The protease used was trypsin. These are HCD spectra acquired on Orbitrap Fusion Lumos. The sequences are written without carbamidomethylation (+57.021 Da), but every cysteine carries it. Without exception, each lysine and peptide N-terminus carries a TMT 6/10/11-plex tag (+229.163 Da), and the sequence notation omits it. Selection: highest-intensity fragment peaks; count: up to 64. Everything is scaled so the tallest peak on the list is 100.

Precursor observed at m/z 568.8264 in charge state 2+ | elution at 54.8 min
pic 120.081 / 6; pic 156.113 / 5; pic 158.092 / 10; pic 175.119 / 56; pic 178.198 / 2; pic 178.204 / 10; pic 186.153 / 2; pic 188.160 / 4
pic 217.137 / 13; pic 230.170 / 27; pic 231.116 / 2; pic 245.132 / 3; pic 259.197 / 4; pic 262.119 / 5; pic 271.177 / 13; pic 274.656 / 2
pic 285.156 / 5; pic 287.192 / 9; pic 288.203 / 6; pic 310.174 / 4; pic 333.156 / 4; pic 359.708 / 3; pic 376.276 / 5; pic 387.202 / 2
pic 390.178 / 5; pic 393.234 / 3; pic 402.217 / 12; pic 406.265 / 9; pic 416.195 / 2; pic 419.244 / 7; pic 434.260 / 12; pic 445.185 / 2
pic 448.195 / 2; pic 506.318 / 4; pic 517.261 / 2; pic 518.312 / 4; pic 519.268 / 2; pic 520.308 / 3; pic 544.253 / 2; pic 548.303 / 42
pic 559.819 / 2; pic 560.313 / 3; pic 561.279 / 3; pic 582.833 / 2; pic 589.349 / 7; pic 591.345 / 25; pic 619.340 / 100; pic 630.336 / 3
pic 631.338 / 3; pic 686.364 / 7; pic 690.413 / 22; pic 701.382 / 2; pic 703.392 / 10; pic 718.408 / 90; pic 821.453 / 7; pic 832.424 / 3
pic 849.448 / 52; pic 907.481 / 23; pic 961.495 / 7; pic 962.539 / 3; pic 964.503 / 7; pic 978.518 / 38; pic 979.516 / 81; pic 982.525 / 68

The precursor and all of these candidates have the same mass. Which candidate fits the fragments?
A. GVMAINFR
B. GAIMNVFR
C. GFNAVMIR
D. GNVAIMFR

Chosen: C (GFNAVMIR). Number of matched b and y ions: 3 for A, 3 for B, 13 for C and 3 for D.

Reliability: 0.99
Explained peaks:
120.08	immonium F
158.09	y1-NH3
175.12	y1
217.14	int. MI-CO
230.17	tag ion
231.12	int. VM
245.13	int. MI
259.20	a1
262.12	int. FN
271.18	y2-NH3
285.16	int. NAV
287.19	b1
288.20	y2
333.16	int. FNA
402.22	y3-NH3
406.27	a2
416.20	int. NAVM
419.24	y3
434.26	b2
518.31	y4
520.31	a3
548.30	b3
559.82	p-H2O++
560.31	p-NH3++
589.35	y5
591.35	a4
619.34	b4
686.36	y6-NH3
690.41	a5
701.38	b5-NH3
703.39	y6
718.41	b5
821.45	a6
832.42	b6-NH3
849.45	b6
962.54	b7